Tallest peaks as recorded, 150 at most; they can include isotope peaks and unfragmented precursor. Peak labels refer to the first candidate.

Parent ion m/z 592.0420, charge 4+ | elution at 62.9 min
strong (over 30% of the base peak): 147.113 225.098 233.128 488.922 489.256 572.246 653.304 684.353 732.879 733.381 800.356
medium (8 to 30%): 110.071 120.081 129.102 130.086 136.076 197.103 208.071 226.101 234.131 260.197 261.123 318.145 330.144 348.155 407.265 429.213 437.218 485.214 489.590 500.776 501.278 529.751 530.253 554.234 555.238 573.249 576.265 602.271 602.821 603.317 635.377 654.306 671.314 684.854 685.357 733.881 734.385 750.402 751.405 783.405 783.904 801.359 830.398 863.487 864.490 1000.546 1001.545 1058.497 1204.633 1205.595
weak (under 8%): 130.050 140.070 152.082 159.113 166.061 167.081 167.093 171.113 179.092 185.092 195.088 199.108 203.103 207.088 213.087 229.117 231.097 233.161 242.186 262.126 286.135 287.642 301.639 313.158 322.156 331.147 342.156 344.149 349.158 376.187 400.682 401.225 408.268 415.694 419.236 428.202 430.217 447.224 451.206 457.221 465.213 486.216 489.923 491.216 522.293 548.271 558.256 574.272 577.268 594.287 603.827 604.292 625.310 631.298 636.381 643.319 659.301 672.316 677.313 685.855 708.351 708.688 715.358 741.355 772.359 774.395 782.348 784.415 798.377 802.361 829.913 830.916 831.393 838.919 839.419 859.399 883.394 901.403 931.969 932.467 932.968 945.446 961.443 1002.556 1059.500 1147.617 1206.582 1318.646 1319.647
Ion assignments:
ion	m/z
y1	147.11
y2	260.20
y3	407.27
y4	522.29
y5	635.38
y6	750.40
y7	863.49
y8	1000.55
y8++	500.78
y9	1147.62
y10	1204.63
y10++	602.82
y11++	684.35
y12++	732.88
y12+++	488.92
y13++	783.41
b2	225.10
b4	485.21
b5	572.25
b6	671.31
b7	800.36
b7++	400.68
b8	901.40
b8++	451.21
y1-H2O	129.10
y1-NH3	130.09
y2-H2O	242.19
y13-H2O++	774.40
y14-H2O++	838.92
y16-H2O++	931.97
b2-H2O	207.09
b5-H2O	554.23
b6-H2O	653.30
b7-H2O	782.35
b8-H2O	883.39
a2	197.10
a4	457.22
a6	643.32
a7	772.36
internal TP-CO	171.11
internal TP	199.11
internal ET-CO	203.10
internal ET-H2O	213.09
internal VE	229.12
internal ET	231.10
internal PY-CO	233.13
internal PY	261.12
internal PYG	318.15
internal PYS-H2O	330.14
internal GFH	342.16
internal PYS	348.16
internal LDF	376.19
internal PYSV	447.22
internal PYGF	465.21
internal ETPY	491.22
internal PYSVE	576.27
internal PYGFH	602.27
internal PYSVET	677.31
internal PYGFHL	715.36
imm. H	110.07
imm. F	120.08
imm. Y	136.08
b2 iso1	226.10
internal PY-CO iso1	234.13
internal PY iso1	262.13
internal PYS-H2O iso1	331.15
internal PYS iso1	349.16
y3 iso1	408.27
b4 iso1	486.22
y12+++ iso1	489.26
y12+++ iso2	489.59
y12+++ iso3	489.92
y8++ iso1	501.28
b5-H2O iso1	555.24
b5 iso1	573.25
internal PYSVE iso1	577.27
y5 iso1	636.38
b6-H2O iso1	654.31
b6 iso1	672.32
y11++ iso1	684.85
y11++ iso2	685.36
y11++ iso3	685.86
y12++ iso1	733.38
y12++ iso2	733.88
y12++ iso3	734.39
y6 iso1	751.41
y13++ iso1	783.90
b7 iso1	801.36
b7 iso2	802.36
y14-H2O++ iso1	839.42
y7 iso1	864.49
y16-H2O++ iso1	932.47
y16-H2O++ iso2	932.97
y8 iso1	1001.55
y8 iso2	1002.56
Hits:
  SHPYSVETPYGFHLDLDFLK (99%)
Modifications: none | Precursor error: -1.6 ppm | Intensity explained: 81% | Cleavages seen: 17 of 19 | Protein: KN motif and ankyrin repeat domain-containing protein 4 (KANK4, Q5T7N3) | Taxon: Homo sapiens | Precursor neutral mass: 2364.139 Da | Residues whose order the peaks leave open: S1-H2, P3-Y4

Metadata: The sample analysed here came from Homo sapiens. The proteins had been digested by trypsin. How were the ions fragmented? By HCD.